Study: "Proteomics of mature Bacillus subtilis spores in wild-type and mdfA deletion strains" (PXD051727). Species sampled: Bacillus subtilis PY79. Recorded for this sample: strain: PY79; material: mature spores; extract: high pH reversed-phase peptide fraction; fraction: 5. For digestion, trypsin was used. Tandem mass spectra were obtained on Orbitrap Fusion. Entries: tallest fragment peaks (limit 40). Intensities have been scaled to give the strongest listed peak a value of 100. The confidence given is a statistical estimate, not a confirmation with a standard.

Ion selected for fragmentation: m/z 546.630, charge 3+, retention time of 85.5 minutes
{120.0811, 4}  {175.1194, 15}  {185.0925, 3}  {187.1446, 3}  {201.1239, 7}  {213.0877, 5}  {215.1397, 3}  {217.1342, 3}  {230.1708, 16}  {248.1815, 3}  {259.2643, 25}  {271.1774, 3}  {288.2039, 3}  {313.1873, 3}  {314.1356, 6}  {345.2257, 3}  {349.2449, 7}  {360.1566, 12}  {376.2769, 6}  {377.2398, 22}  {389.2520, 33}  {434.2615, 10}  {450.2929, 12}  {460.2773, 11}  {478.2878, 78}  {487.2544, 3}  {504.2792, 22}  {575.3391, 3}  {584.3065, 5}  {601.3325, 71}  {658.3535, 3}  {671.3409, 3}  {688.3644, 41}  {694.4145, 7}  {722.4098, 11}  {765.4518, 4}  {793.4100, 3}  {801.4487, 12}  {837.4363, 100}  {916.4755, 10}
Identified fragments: 175.1194 -> y1, 288.2039 -> y2, 389.2520 -> y3, 504.2792 -> y4, 601.3325 -> y5, 688.3644 -> y6, 801.4487 -> y7, 916.4755 -> y8, 377.2398 -> b1, 478.2878 -> b2, 575.3391 -> b3, 722.4098 -> b4, 837.4363 -> b5, 271.1774 -> y2-NH3, 487.2544 -> y4-NH3, 584.3065 -> y5-NH3, 671.3409 -> y6-NH3, 460.2773 -> b2-H2O, 349.2449 -> a1, 450.2929 -> a2, 694.4145 -> a4, 185.0925 -> internal SP, 187.1446 -> internal TL-CO, 201.1239 -> internal IS, 213.0877 -> internal PD, 215.1397 -> internal TL, 314.1356 -> internal PDT, 360.1566 -> internal PFD, 120.0811 -> F immonium, 230.1708 -> cleaved tag
First choice: (+229.16)-FTPFDISPDTLR (0.99)
Modified residues: a TMT 6/10/11-plex tag on the N-terminus
Theoretical neutral mass: 1636.8664 Da
Share of listed intensity explained: 89%
Bonds covered: 11 of 11
Measured neutral mass: 1636.868 Da